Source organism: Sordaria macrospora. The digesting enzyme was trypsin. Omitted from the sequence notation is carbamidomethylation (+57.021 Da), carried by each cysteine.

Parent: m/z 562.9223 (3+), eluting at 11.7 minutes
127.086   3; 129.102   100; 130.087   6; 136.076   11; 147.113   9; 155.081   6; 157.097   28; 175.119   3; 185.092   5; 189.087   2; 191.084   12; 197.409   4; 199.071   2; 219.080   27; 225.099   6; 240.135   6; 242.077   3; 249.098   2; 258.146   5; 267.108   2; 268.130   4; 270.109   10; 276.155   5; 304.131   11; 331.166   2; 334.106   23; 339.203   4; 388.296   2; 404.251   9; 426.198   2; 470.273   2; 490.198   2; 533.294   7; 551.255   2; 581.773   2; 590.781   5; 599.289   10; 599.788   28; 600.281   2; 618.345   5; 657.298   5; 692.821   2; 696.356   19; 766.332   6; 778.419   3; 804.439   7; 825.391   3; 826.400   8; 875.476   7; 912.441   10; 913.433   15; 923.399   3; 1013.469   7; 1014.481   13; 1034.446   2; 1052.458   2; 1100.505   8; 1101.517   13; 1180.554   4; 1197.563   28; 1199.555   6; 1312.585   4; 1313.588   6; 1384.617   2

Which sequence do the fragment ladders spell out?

Precursor m/z 562.9223 at 3+ works out to 1685.745 Da neutral mass.

y ladder (C-terminus first), start = water + proton (19.018):
y1 147.113: +128.095 = K
y2 276.155: +129.042 = E
y3 404.251: +128.096 = K
y4 533.294: +129.043 = E
y5 696.356: +163.062 = Y
y6 825.391: +129.035 = E
y7 912.441: +87.050 = S
y9 1100.505: +188.064 = possibly G + M, or S + T (order not shown)
y10 1197.563: +97.058 = P
y11 1312.585: +115.022 = D
Remainder from the last y ion to MH+: 374.17 = unidentified residues

Starting from a proton (1.007), the b series reads from the N-terminus:
b 157.097: +156.090 = possibly R, or G + V (order not shown)
b 304.131: +147.034 = M(+15.99)
b 490.198: +186.067 = possibly W, or A + D, or E + G (order not shown)

Across the two ladders, b 304.131 to the complement of y 1312.585: 71.04 = A

The steps fix <156.090>M(ox)ADP<188.064>SEYEKEK, where a mass stands for residues that they leave open.

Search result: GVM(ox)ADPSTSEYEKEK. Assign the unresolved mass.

GV weighs 156.090, for the gap of 156.090.
ST weighs 188.080, for the gap of 188.064.
Total: 1685.745 Da calculated, 1685.745 Da from the precursor.

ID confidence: confident
Fragment ions: 129.102 [a2]; 130.087 [y1-NH3]; 136.076 [immonium Y]; 147.113 [y1]; 157.097 [b2]; 185.092 [internal PS]; 189.087 [internal ST]; 191.084 [internal M(ox)A-CO]; 219.080 [internal M(ox)A]; 240.135 [b3-CH4SO]; 258.146 [y2-H2O]; 276.155 [y2]; 304.131 [b3]; 334.106 [internal M(ox)AD]; 404.251 [y3]; 426.198 [b5-CH4SO]; 490.198 [b5]; 533.294 [y4]; 590.781 [y10-NH3(2+)]; 599.289 [y10(2+)]; 696.356 [y5]; 825.391 [y6]; 912.441 [y7]; 1013.469 [y8]; 1100.505 [y9]; 1180.554 [y10-NH3]; 1197.563 [y10]; 1312.585 [y11]; 1313.588 [y11 iso1]